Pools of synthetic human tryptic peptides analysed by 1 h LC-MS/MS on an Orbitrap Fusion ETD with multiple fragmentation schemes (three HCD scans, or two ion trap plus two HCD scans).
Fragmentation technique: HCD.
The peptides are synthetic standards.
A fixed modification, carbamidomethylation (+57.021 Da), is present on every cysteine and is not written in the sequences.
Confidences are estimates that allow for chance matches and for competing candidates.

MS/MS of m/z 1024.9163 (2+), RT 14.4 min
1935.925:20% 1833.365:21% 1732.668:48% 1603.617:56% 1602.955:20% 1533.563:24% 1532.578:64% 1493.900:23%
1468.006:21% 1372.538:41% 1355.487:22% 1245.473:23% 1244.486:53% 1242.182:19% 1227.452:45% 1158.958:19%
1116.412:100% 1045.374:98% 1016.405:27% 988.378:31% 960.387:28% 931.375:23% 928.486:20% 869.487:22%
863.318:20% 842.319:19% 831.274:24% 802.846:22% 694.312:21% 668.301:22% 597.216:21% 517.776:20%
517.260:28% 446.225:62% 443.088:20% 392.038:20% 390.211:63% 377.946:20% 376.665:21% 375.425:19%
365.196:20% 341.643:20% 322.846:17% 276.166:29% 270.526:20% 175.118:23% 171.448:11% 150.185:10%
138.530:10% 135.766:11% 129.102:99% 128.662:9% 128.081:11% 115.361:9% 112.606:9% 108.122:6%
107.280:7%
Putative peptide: TSKEACQQAGCCYDNTR (secure, 99%)
Intensity explained: 50%
Bonds covered: 12 of 16
Order not shown by the fragments: T1-K3, Y13-D14
Assigned peaks: 175.118: y1 | 276.166: y2 | 390.211: y3 | 446.225: b4 | 517.260: b5 | 668.301: y5 | 988.378: y7 | 1016.405: parent-NH3++ | 1045.374: y8 | 1116.412: y9 | 1227.452: y10-NH3 | 1244.486: y10 | 1355.487: y11-NH3 | 1372.538: y11 | 1532.578: y12 | 1603.617: y13 | 1732.668: y14